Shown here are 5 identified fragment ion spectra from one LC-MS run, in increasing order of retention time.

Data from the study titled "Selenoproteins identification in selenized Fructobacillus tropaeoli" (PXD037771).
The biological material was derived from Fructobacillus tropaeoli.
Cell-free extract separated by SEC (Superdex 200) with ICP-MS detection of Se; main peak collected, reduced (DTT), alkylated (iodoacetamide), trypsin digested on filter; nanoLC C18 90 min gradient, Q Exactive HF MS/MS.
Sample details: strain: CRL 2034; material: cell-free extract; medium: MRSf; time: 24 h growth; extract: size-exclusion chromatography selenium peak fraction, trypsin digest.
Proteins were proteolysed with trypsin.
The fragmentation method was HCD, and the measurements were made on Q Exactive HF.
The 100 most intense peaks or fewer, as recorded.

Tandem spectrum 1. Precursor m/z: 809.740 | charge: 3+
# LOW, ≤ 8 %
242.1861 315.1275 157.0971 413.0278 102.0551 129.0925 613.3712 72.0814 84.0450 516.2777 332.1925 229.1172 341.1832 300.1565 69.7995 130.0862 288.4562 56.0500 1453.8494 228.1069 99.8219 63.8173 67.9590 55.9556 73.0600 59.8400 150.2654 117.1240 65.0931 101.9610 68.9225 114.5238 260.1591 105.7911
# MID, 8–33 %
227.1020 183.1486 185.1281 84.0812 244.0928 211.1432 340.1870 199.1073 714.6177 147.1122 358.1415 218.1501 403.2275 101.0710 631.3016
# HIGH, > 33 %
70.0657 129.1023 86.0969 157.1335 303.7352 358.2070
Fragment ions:
147.1122  y1
218.1501  y2
332.1925  y3
403.2275  y4
613.3712  y6
211.1432  b2
340.1870  b3
129.1023  y1-H2O
130.0862  y1-NH3
183.1486  a2
358.1415  internal-PEM
70.0657  Imm-P
84.0450  Imm-E-H2O
84.0812  Imm-K-NH3
86.0969  Imm-L/I
101.0710  Imm-Q
102.0551  Imm-E
Peptide call: LPEMTEEQLKPSGTGESPLANAK (0.90)
Protein: Leucine--tRNA ligase (leuS, A0ABN9YPF6); Precursor neutral mass: 2426.198 Da
Probable second peptide in the scan: AIDQAM(+15.99)IDLDGTPNK (2+, m/z 809.39): b2 185.1281, b3 300.1565, y3 358.2070, y5 516.2777, y6 631.3016

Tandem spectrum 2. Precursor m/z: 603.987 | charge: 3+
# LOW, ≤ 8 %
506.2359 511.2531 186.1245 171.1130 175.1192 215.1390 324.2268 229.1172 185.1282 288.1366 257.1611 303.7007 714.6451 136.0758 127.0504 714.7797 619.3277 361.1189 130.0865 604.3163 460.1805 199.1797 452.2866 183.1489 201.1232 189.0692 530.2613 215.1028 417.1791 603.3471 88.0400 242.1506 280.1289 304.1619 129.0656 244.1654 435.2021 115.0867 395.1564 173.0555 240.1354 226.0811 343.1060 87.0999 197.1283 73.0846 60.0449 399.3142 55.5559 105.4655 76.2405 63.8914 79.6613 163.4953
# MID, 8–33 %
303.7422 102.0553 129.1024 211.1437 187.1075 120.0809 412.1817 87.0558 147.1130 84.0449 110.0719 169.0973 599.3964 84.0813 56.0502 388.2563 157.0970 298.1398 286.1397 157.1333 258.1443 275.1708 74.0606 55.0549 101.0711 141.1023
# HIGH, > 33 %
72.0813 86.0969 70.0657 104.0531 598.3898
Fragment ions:
147.1130  y1
74.0606  y1²⁺
275.1708  y2
388.2563  y3
598.3898  y5
173.0555  b2
361.1189  b4
460.1805  b5
129.1024  y1-H2O
130.0865  y1-NH3
257.1611  y2-H2O
258.1443  y2-NH3
343.1060  b4-H2O
141.1023  internal-PA-CO
157.0970  internal-GV
169.0973  internal-PA
183.1489  internal-IP-CO
189.0692  internal-MG
197.1283  internal-VP
201.1232  internal-VE-CO
211.1437  internal-IP
229.1172  internal-VE
242.1506  internal-IQ
280.1289  internal-PAE-H2O
286.1397  internal-GVE
288.1366  internal-MGV
298.1398  internal-PAE
324.2268  internal-PLI
412.1817  internal-PAEN
417.1791  internal-MGVE
452.2866  internal-PLIQ
511.2531  internal-PAENV
70.0657  Imm-P
72.0813  Imm-V
84.0449  Imm-E-H2O
84.0813  Imm-K-NH3
86.0969  Imm-L/I
87.0558  Imm-N
88.0400  Imm-D
101.0711  Imm-Q
102.0553  Imm-E
104.0531  Imm-M
73.0846  Imm-V+i
87.0999  Imm-L/I+i
599.3964  y5+i
Peptide call: GDMGVEIPAENVPLIQK (0.90)
Protein: Pyruvate kinase (FTRO_0020520, A0A3F3GXP2); Precursor neutral mass: 1808.939 Da

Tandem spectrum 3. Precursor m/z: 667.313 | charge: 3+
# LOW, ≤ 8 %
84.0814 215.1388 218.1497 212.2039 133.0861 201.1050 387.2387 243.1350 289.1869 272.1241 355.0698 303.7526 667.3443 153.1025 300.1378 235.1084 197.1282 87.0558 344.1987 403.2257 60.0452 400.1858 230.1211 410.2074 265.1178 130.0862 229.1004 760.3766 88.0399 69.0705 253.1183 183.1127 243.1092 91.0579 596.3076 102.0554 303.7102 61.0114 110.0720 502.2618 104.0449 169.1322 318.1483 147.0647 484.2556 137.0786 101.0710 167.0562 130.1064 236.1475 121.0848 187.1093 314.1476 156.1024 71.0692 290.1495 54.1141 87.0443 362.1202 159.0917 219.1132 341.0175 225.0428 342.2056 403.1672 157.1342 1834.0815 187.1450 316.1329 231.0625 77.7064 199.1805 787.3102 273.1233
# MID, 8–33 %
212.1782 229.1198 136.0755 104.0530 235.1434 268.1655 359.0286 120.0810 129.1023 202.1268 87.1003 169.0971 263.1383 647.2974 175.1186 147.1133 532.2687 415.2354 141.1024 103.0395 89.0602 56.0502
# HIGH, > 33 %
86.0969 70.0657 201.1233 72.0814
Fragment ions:
175.1186  y1
290.1495  y2
403.2257  y3
532.2687  y4
647.2974  y5
760.3766  y6
263.1383  b2
410.2074  b3
273.1233  y2-NH3
235.1434  a2
201.1050  internal-PM-CO
201.1233  internal-LD-CO
215.1388  internal-EL-CO
219.1132  internal-FA
229.1004  internal-PM
229.1198  internal-LD
243.1092  internal-AGN
243.1350  internal-EL
300.1378  internal-PMA
314.1476  internal-AGNA
316.1329  internal-MSP
60.0452  Imm-S
70.0657  Imm-P
72.0814  Imm-V
86.0969  Imm-L/I
87.0558  Imm-N
88.0399  Imm-D
102.0554  Imm-E
104.0530  Imm-M
120.0810  Imm-F
136.0755  Imm-Y
71.0692  Imm-P+i
87.1003  Imm-L/I+i
121.0848  Imm-F+i
137.0786  Imm-Y+i
202.1268  internal-LD-CO+i
230.1211  internal-LD+i
236.1475  a2+i
Peptide call: VYFAGNAMSPMALDELDR (0.90)
Protein: Glucose-6-phosphate isomerase (pgi, A0ABM9N0D9); Precursor neutral mass: 1998.917 Da

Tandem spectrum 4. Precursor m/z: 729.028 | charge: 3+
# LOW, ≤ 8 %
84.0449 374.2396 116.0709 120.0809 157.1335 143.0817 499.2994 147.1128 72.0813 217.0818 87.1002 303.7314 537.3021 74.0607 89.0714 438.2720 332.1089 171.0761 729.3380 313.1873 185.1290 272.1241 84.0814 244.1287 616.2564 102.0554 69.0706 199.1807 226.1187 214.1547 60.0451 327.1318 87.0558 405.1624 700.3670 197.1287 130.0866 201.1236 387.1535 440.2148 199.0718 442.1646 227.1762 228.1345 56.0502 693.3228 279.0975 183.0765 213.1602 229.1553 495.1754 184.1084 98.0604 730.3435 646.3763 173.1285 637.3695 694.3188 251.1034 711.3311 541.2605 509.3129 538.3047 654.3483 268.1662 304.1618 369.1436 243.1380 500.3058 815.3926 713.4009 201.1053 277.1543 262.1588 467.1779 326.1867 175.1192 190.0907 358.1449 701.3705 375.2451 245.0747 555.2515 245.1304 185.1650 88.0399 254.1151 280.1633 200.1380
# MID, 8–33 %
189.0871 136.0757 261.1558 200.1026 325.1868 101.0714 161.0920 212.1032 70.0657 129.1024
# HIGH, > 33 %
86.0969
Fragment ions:
147.1128  y1
74.0607  y1²⁺
261.1558  y2
374.2396  y3
537.3021  y4
700.3670  y5
815.3926  y6
189.0871  b2
405.1624  b4
616.2564  b6
129.1024  y1-H2O
130.0866  y1-NH3
244.1287  y2-NH3
171.0761  b2-H2O
272.1241  b3-H2O
387.1535  b4-H2O
711.3311  b7-H2O
60.0451  a1
161.0920  a2
157.1335  internal-LA-CO
173.1285  internal-IS-CO
184.1084  internal-PN-CO
185.1290  internal-LA
199.0718  internal-TD-H2O
199.1807  internal-LL-CO
200.1026  internal-AQ
200.1380  internal-NL-CO
201.1236  internal-IS
212.1032  internal-PN
217.0818  internal-TD
227.1762  internal-LL
228.1345  internal-NL
245.0747  internal-ED
251.1034  internal-DY-CO
277.1543  internal-YL
279.0975  internal-DY
313.1873  internal-LAQ
325.1868  internal-PNL
327.1318  internal-YY
332.1089  internal-SED
438.2720  internal-PNLL
440.2148  internal-YYL
495.1754  internal-SEDY
637.3695  internal-PNLLAQ
70.0657  Imm-P
84.0449  Imm-E-H2O
84.0814  Imm-K-NH3
86.0969  Imm-L/I
87.0558  Imm-N
88.0399  Imm-D
101.0714  Imm-Q
102.0554  Imm-E
136.0757  Imm-Y
87.1002  Imm-L/I+i
190.0907  b2+i
201.1053  internal-AQ+i
245.1304  y2-NH3+i
262.1588  y2+i
326.1867  internal-PNL+i
375.2451  y3+i
538.3047  y4+i
701.3705  y5+i
Peptide call: STTDPNLLAQISEDYYLNK (0.99)
Precursor neutral mass: 2184.062 Da

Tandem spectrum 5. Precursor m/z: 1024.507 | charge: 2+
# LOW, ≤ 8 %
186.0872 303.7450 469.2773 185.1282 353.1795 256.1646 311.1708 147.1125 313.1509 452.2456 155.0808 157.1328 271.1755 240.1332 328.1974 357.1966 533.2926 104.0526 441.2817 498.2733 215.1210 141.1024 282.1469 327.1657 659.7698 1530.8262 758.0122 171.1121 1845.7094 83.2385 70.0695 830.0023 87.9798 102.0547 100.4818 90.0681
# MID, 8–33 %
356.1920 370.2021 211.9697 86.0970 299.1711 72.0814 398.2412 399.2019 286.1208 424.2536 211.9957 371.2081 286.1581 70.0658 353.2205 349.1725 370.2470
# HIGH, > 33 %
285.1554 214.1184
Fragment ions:
147.1125  y1
349.1725  y3
533.2926  y5
214.1184  b2
285.1554  b3
398.2412  b4
469.2773  b5
452.2456  b5-NH3
370.2470  a4
441.2817  a5
155.0808  internal-PG
157.1328  internal-AI-CO
185.1282  internal-AI
186.0872  internal-NA
256.1646  internal-AIA
286.1208  internal-PGM
299.1711  internal-NAI
353.2205  internal-AIAP
498.2733  internal-PGMIV
70.0658  Imm-P
72.0814  Imm-V
86.0970  Imm-L/I
104.0526  Imm-M
215.1210  b2+i
286.1581  b3+i
Peptide call: VNAIAPGMIVSDMTDALSDK (0.90)
Protein: 3-oxoacyl-ACP reductase (FTRO_0041190, A0A3F3H9A4); Precursor neutral mass: 2046.999 Da